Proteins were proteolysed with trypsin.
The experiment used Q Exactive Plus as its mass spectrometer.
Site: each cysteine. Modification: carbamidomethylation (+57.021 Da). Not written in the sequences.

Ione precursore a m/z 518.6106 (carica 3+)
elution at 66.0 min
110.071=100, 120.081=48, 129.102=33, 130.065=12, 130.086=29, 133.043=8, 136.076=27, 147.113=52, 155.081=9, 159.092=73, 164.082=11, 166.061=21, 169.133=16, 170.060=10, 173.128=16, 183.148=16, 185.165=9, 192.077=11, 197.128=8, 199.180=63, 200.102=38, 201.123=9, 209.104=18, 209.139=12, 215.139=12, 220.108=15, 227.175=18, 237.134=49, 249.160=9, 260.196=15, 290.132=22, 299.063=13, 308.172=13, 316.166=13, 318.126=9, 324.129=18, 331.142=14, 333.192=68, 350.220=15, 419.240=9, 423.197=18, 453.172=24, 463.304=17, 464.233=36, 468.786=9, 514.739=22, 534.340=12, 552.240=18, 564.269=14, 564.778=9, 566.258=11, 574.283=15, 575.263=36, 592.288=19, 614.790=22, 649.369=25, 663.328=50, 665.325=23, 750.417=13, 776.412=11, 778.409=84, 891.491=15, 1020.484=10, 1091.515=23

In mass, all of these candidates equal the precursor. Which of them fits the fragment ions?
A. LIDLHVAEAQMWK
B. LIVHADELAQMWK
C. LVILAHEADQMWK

Candidate B. Matched fragment ions of the b and y series: 7 for A, 15 for B and 5 for C.

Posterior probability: 99%
Matched peaks:
110.071  H immonium
129.102  y1-18
130.086  y1-17
147.113  y1
159.092  W immonium
199.180  a2
200.102  AQ internal
209.104  HA internal
209.139  VH-28 internal
227.175  b2
237.134  VH internal
290.132  MW-28 internal
308.172  VHA internal
316.166  y2-17
318.126  MW internal
324.129  HAD internal
331.142  AQM internal
333.192  y2
350.220  IVH internal
423.197  VHAD internal
453.172  HADE internal
463.304  b4
464.233  y3
534.340  b5
574.283  y4-18
575.263  y4-17
592.288  y4
614.790  y10^2+
649.369  b6
663.328  y5
750.417  a7
776.412  y6
778.409  b7
891.491  b8
1020.484  y8
1091.515  y9